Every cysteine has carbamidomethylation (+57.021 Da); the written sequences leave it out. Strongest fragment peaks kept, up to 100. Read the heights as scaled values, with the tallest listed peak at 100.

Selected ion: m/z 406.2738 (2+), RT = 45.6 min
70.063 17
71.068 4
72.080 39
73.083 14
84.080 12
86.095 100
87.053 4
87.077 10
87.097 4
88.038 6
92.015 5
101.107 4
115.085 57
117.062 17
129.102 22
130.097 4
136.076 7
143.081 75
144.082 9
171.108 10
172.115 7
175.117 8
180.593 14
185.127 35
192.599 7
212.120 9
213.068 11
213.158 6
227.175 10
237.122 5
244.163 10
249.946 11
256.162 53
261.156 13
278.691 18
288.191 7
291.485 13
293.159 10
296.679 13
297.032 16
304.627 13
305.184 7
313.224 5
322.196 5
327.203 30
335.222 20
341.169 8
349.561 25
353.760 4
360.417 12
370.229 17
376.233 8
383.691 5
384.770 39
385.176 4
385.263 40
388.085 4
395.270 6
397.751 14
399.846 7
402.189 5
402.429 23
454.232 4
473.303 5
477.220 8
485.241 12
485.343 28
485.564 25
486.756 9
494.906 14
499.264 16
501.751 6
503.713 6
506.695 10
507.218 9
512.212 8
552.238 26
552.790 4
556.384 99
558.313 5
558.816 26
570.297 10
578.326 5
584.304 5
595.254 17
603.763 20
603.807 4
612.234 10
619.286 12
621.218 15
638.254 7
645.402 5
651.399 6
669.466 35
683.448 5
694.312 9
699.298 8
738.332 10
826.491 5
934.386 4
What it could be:
1. [Carbamyl]-VIALKPK 55%
2. [Carbamyl]-VLALKPK 20%
Precursor neutral mass: 810.533 Da
Interpreted peaks (top candidate):
* 70.063 = P immonium
* 72.080 = V immonium
* 84.080 = K-NH3 immonium
* 86.095 = L/I immonium
* 87.097 = L/I immonium iso1
* 101.107 = K immonium
* 115.085 = a1+
* 129.102 = y1-H2O+
* 143.081 = b1+
* 144.082 = b1+ iso1
* 244.163 = y2+
* 256.162 = b2+
* 278.691 = y5++
* 313.224 = ALK internal
* 327.203 = b3+
* 485.343 = y4+
* 556.384 = y5+
* 669.466 = y6+

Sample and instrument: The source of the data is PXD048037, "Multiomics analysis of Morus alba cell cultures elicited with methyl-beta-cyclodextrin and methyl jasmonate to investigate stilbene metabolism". The sample material stems from Morus alba. Recorded for this sample: material: suspension culture cells; extract: total protein, phenol extraction, tryptic digest. Protease used: trypsin. MS instrument: 6550 iFunnel Q-TOF LC/MS | fragmentation: CID.